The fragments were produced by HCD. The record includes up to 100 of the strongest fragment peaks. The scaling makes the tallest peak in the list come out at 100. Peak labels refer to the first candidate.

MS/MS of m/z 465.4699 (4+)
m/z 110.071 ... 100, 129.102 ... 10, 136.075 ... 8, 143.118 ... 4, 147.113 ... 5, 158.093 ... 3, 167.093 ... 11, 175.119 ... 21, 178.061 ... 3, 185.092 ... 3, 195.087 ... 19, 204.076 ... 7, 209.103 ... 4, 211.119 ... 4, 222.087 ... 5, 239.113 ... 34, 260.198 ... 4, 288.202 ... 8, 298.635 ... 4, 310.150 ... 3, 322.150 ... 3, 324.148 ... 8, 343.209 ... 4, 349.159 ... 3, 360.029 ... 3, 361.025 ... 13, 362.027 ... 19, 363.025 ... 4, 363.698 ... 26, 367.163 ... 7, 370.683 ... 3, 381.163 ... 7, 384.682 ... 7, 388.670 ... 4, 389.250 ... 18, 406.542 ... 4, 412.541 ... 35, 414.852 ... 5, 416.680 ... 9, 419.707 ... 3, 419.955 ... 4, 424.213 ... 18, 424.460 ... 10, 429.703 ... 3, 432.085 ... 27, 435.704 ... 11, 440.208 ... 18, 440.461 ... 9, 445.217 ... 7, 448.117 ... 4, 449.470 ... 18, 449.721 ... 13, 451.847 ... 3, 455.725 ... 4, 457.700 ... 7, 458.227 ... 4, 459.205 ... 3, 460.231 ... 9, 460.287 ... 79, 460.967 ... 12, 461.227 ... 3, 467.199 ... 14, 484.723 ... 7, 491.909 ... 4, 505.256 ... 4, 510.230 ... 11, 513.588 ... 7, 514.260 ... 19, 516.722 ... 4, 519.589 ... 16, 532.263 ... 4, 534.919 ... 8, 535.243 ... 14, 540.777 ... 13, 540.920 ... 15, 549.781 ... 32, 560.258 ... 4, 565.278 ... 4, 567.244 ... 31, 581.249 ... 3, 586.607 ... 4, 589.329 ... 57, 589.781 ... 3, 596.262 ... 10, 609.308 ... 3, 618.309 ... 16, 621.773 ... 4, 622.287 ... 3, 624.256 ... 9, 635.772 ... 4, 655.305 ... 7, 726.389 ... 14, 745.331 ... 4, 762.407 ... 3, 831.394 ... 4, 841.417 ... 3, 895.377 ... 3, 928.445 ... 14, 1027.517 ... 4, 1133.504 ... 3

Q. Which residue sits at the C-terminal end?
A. Arginine, R.

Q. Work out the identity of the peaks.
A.
- 175.12: y1
- 288.20: y2
- 389.25: y3
- 460.29: y4
- 589.33: y5
- 726.39: y6
- 363.70: y6^2
- 841.42: y7
- 928.45: y8
- 310.15: y8^3
- 1027.52: y9
- 514.26: y9^2
- 549.78: y10^2
- 618.31: y11^2
- 412.54: y11^3
- 458.23: y12^3
- 491.91: y13^3
- 540.92: y14^3
- 586.61: y15^3
- 440.21: y15^4
- 239.11: b2
- 624.26: b5
- 381.16: b6^2
- 416.68: b7^2
- 567.24: b10^2
- 635.77: b11^2
- 467.20: b12^3
- 158.09: y1-NH3
- 455.73: y8-H2O^2
- 505.26: y9-H2O^2
- 540.78: y10-H2O^2
- 609.31: y11-H2O^2
- 322.15: b3-CH4SO
- 560.26: b5-CH4SO
- 211.12: a2
- 596.26: a5
- 449.47: p-CH4SO^4
- 460.97: p-H2O^4
- 209.10: int(HA)
- 110.07: immonium H
- 440.46: y15^4 iso1
- 449.72: p-CH4SO^4 iso1

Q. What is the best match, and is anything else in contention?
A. THM[+15.9949]THHAVSDHEATLR (confidence 99%)